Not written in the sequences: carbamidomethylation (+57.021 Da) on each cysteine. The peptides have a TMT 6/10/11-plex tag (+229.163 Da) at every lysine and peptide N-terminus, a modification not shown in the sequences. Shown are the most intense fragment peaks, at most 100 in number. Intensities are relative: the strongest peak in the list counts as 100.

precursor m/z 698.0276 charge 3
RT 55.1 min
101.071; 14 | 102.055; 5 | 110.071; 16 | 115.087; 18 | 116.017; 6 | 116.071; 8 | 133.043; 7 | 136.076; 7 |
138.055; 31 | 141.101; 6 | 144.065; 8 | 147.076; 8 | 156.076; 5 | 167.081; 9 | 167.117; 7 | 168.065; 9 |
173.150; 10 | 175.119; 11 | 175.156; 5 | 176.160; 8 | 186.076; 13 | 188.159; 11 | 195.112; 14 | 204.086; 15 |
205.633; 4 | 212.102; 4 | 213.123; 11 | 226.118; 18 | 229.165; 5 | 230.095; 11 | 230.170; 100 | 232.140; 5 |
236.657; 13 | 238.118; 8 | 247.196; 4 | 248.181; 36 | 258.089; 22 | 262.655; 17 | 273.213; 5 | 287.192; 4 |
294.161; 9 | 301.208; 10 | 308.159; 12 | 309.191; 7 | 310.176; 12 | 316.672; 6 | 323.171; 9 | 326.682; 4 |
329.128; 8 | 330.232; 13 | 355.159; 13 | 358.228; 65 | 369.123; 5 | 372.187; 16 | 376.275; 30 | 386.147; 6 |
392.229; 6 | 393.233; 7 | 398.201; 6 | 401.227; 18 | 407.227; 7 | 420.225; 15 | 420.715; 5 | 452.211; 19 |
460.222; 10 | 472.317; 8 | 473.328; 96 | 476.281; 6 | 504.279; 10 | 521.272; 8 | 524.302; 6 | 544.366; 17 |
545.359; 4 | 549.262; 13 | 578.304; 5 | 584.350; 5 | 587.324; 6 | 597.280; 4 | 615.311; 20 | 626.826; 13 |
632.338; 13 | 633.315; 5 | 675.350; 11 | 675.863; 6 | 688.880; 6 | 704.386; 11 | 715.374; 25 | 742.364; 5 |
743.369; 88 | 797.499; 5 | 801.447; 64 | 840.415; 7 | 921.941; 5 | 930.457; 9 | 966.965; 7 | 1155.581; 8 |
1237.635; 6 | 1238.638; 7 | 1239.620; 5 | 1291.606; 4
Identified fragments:
376.275: y1
473.328: y2
544.366: y3
801.447: y5
401.227: y5^2+
578.304: y8^2+
626.826: y9^2+
675.350: y10^2+
358.228: b1
615.311: b3
743.369: b4
840.415: b5
330.232: a1
715.374: a4
323.171: QPP internal
329.128: PCA internal
355.159: PQE internal
386.147: PCQ internal
420.225: QPPP internal
452.211: PPQE internal
549.262: PPPQE internal
101.071: Q immonium
102.055: E immonium
133.043: C(cam) immonium
230.170: tag ion
Match: QPCQPPPQEPCAPK (confidence 0.99)
Modifications: only the fixed ones
Molecular formula: C85[13C]8H148N22[15N]2O26S2
Calculated mass: 2091.0647 Da
Precursor mass error: -1.8 ppm
Matched intensity: 50%
Bond coverage: 9 of 13
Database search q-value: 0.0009
From protein: Uncharacterized protein (F7DIE1)
Protein positions: 26-39
Species: Equus caballus
Neutral mass: 2091.061 Da
Residues the ladder does not order: P2-C3, P7-E9, P10-C11

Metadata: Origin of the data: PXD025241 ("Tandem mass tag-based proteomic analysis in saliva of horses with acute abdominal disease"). In terms of species, the sample is from Equus caballus. The sample: material: saliva; mixed conditions: acute abdominal disease and healthy horses with pooled internal standard. For digestion, trypsin was used. The measurements were made on Q Exactive Plus.